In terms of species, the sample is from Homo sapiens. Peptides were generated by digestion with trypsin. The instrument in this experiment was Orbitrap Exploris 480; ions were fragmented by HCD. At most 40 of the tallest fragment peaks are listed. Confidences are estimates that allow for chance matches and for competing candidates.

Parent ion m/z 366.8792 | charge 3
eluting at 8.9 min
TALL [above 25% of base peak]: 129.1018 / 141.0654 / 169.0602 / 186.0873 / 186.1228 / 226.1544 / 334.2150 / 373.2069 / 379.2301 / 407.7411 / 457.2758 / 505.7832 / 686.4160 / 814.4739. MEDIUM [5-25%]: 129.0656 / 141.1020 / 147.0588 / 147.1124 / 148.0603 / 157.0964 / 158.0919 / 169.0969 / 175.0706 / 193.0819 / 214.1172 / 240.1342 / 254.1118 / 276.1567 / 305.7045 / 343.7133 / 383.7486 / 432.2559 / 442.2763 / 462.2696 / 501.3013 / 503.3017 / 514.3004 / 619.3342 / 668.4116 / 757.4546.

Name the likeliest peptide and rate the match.
ANVGAGKKPKE 99%

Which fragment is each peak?
  129.1018 internal VG-CO
  186.1228 internal GK
  407.7411 y8^2+
  186.0873 b2
  814.4739 y8
  505.7832 y10-NH3^2+
  373.2069 y3
  457.2758 y9^2+
  169.0602 b2-NH3
  379.2301 y7^2+
  226.1544 internal KP
  686.4160 y6
  501.3013 y4
  148.0603 y1
  343.7133 y6^2+
  214.1172 internal NV
  157.0964 internal VG
  276.1567 y2
  129.0656 internal GA
  514.3004 y10^2+
  757.4546 y7
  158.0919 a2
  668.4116 y6-H2O